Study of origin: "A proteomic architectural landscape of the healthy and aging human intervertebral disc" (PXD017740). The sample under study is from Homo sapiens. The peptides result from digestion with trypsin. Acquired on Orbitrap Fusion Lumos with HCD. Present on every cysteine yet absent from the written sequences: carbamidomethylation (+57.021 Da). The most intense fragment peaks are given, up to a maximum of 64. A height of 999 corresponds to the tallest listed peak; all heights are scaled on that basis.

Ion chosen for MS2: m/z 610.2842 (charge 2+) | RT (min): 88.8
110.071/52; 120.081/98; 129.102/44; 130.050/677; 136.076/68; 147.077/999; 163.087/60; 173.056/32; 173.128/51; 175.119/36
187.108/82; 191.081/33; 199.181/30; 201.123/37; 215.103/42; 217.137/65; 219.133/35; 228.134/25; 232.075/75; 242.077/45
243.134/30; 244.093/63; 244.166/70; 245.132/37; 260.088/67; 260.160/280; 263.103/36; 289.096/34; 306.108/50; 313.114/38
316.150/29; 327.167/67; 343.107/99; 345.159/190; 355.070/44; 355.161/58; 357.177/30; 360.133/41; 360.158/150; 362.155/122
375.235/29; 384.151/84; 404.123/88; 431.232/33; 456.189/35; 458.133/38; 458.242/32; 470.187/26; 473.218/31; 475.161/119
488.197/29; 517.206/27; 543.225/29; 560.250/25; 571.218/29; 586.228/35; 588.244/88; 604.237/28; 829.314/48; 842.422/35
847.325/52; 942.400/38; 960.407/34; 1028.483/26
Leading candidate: GDSIDQCALIQ (high, 99%)
Formula: C49H82N14O20S
Calculated monoisotopic mass: 1218.5551 Da
Precursor mass error: -1.0 ppm
Explained intensity: 63%
Cleavages seen: 6 of 10
Protein match: Collagen alpha-3(VI) chain (COL6A3, P12111)
Protein positions: 2371-2381
Neutral mass: 1218.554 Da
What each peak is: y1-NH3 (130.050) | y1 (147.077) | b2 (173.056) | int. SI-CO (173.128) | int. SI (201.123) | int. CA (232.075) | b3-H2O (242.077) | y2-NH3 (243.134) | int. DQ (244.093) | b3 (260.088) | y2 (260.160) | int. QC (289.096) | int. DSI (316.150) | int. CAL (345.159) | b4-H2O (355.161) | int. IDQ (357.177) | int. QCA (360.133) | int. DQC (404.123) | int. CALI (458.242) | b5-H2O (470.187) | int. QCAL (473.218) | int. DQCA (475.161) | b5 (488.197) | int. IDQC (517.206) | b8-H2O (829.314) | b8 (847.325) | b9-H2O (942.400) | b9 (960.407)